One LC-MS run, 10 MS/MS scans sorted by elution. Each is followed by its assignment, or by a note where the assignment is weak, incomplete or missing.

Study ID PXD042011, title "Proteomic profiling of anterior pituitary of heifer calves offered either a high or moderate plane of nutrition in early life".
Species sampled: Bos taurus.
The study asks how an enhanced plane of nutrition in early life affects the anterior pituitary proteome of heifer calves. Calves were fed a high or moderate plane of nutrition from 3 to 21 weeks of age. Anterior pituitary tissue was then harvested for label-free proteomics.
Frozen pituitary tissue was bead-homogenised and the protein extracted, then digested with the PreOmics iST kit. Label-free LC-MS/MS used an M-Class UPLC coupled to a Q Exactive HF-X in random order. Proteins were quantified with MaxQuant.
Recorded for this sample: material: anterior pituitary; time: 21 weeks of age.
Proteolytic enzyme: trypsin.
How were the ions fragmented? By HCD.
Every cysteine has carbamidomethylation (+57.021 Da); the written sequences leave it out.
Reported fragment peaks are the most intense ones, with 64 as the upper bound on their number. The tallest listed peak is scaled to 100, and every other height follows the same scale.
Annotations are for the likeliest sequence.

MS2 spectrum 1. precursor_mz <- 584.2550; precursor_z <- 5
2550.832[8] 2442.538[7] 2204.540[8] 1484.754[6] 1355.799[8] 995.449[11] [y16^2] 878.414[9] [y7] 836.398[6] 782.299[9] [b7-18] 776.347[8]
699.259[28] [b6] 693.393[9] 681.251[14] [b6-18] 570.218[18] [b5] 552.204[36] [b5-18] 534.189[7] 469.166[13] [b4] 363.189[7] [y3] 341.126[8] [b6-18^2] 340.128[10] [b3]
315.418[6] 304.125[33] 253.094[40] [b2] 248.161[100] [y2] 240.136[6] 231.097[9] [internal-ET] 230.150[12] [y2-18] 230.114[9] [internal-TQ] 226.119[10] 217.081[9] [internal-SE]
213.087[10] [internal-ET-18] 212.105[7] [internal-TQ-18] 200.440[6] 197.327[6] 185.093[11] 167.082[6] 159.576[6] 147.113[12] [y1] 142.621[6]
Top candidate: DHSETETQTEEHTEQEKEEEKDTK
How sure: 90%
Modified residues: none
Matched intensity: 70%
Order not fixed by the main ion series: D1-H2, T7-Q8, T9-K17, E18-K21

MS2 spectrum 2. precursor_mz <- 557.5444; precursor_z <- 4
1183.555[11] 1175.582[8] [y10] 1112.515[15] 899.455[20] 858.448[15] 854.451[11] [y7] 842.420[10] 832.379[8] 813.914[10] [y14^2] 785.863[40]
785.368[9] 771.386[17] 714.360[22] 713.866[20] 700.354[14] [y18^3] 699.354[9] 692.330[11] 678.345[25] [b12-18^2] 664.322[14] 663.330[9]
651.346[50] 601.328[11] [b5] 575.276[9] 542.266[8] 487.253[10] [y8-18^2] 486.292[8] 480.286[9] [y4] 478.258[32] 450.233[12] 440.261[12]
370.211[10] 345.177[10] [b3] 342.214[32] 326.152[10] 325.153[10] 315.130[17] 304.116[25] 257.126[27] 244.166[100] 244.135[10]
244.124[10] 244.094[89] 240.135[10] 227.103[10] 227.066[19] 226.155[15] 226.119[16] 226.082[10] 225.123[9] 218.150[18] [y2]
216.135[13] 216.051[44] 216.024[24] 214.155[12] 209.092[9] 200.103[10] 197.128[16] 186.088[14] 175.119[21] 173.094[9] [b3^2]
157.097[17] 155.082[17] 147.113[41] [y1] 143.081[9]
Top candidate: KTDKQPPEKPSHCTIYVAK
How sure: 90%
Modified residues: only the fixed ones
Matched intensity: 15%
Order not fixed by the main ion series: T2-D3, K4-Q5, P6-K9, P10-H12, C13-I15, Y16-V17

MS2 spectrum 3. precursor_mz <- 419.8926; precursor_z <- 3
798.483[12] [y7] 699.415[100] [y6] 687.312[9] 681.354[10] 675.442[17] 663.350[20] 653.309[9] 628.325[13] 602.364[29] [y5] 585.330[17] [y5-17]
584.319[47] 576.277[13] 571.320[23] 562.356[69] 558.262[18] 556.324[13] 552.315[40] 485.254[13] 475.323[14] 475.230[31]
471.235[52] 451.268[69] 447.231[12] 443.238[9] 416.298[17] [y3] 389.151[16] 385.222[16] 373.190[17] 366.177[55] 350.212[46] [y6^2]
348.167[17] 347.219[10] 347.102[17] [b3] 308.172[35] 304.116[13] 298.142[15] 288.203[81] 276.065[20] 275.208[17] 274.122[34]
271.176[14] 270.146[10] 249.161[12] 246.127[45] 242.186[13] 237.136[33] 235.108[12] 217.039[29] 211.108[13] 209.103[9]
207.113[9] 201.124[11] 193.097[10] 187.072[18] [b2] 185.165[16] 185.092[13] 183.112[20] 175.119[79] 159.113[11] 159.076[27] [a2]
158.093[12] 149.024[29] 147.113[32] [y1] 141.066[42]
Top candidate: ADCLVPGEIRK
How sure: 99%
Modified residues: only the fixed ones
Matched intensity: 20%
Order not fixed by the main ion series: A1-D2, G7-E8, I9-R10
Probable second peptide in the scan: VHAYIISSLKK, charge 3, m/z 420.26; its peaks: b2 237.136, y2 275.208, b3 308.172, b4 471.235, y4 475.323, y5 562.356, b5 584.319, y6 675.442

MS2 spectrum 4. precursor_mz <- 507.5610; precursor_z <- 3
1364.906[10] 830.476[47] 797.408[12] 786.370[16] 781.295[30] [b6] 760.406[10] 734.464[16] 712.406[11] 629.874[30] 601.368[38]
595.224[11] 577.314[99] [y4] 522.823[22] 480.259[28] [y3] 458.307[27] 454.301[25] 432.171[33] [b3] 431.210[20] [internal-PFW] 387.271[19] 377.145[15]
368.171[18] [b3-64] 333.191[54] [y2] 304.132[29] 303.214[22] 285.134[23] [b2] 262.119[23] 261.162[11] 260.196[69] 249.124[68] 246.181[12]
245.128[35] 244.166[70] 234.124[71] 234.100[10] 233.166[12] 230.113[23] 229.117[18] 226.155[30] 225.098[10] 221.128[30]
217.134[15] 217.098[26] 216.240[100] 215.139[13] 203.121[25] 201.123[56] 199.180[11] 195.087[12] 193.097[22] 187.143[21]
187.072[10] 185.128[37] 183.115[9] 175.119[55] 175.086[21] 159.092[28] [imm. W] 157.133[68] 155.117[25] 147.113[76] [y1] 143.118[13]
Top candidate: FHM(+15.99)YEGYPFWK
How sure: 99%
Modified residues: oxidation on M3
Matched intensity: 23%
Order not fixed by the main ion series: F1-H2, Y4-G6

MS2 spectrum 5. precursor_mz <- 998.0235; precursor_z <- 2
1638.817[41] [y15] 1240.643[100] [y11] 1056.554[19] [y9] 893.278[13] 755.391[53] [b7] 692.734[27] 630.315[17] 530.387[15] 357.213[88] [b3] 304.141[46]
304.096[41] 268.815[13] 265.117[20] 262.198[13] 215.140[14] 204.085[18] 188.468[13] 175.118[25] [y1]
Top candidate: KLDPDSVPSPIQVIESDR
How sure: 60%
Could also be: something unlisted (40%)

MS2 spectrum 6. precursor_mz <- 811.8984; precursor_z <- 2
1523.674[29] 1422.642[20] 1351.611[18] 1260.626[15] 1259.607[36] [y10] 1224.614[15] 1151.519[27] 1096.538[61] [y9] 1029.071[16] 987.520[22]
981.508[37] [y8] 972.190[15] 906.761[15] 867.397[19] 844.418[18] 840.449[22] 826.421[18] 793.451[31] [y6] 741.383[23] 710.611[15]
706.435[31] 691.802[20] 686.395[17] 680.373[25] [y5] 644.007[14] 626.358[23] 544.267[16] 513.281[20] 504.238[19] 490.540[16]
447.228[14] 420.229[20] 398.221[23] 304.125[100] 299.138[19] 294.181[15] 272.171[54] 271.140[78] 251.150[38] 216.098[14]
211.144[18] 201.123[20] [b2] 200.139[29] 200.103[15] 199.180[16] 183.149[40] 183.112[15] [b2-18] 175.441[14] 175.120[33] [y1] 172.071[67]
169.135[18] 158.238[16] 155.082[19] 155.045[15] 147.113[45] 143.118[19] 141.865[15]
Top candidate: LSYYDGMIQLTYR
How sure: 99%
Modified residues: none
Matched intensity: 18%
Order not fixed by the main ion series: L1-S2, G6-M7, Q9-Y12

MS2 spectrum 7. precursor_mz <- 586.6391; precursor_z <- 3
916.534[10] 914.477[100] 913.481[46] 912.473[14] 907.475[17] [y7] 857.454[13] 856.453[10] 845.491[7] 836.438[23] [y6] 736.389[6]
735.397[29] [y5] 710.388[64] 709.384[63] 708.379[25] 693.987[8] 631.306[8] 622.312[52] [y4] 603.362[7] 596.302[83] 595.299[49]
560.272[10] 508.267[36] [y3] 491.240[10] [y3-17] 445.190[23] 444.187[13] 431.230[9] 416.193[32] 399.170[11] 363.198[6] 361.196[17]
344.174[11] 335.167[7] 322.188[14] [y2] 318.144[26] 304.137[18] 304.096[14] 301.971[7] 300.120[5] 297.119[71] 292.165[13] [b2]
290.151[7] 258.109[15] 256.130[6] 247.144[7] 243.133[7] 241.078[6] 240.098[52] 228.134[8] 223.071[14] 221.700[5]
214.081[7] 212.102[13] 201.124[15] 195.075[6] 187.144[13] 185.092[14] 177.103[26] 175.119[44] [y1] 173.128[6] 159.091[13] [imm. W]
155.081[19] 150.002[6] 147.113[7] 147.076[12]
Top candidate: YKPGYLEATLNWFR
How sure: 99%
Modified residues: none
Matched intensity: 19%
Order not fixed by the main ion series: Y1-K2, P3-E7

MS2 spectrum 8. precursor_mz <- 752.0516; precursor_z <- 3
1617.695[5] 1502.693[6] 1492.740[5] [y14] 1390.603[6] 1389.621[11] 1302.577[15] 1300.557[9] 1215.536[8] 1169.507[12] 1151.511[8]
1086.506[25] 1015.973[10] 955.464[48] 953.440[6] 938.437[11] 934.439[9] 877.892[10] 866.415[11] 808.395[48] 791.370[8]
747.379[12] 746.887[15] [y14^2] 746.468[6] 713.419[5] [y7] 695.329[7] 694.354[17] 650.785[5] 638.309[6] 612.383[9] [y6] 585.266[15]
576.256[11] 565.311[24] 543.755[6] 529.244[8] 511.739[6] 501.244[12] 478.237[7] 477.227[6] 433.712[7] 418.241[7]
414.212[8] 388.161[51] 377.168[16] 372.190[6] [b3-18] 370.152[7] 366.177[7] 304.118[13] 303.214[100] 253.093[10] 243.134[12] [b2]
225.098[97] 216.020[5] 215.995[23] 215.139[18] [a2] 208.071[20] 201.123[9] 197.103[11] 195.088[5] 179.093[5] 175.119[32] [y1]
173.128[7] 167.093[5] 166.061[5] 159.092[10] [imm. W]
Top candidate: ELFASLTPWACGAHTPVLAGR
How sure: 90%
Modified residues: only the fixed ones
Matched intensity: 12%
Order not fixed by the main ion series: E1-L2, F3-T7, P8-H14, P16-G20

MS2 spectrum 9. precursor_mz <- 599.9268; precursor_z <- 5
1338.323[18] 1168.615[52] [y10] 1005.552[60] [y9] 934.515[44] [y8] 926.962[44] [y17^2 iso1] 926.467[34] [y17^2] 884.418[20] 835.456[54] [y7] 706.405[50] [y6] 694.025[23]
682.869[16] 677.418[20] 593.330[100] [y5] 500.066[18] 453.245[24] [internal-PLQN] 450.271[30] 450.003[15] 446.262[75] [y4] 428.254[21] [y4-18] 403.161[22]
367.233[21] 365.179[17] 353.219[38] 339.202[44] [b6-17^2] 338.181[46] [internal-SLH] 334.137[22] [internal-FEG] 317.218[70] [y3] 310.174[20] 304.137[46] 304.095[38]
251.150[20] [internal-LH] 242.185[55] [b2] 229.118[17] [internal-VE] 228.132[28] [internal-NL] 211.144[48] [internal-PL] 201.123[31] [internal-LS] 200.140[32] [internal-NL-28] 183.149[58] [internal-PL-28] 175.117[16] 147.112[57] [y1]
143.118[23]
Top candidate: IKPLQNLSLHPGSSAFHYAVELFEGLK
How sure: 90%
Modified residues: none
Matched intensity: 73%
Order not fixed by the main ion series: I1-K2, P3-H10, P11-H17, G25-L26

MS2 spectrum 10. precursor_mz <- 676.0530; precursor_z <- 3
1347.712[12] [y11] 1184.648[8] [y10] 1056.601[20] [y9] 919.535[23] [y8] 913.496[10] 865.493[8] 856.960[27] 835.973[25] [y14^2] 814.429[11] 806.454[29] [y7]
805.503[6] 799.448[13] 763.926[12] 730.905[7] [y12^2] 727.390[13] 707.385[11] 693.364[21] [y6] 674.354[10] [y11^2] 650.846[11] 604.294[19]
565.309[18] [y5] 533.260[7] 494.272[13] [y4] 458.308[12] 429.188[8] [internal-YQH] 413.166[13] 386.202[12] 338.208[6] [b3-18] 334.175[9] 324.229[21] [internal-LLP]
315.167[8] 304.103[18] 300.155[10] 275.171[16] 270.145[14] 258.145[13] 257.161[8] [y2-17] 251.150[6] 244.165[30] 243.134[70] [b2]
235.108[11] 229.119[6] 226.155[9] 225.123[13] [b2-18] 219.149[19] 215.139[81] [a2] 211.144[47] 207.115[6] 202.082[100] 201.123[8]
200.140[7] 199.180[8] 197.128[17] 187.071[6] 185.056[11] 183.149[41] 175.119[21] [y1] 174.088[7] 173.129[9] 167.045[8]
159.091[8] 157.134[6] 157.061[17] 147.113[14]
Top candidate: ELLPLIYQHLLQAGYVR
How sure: 99%
Modified residues: none
Matched intensity: 38%
Order not fixed by the main ion series: E1-L2, P4-L5, G14-V16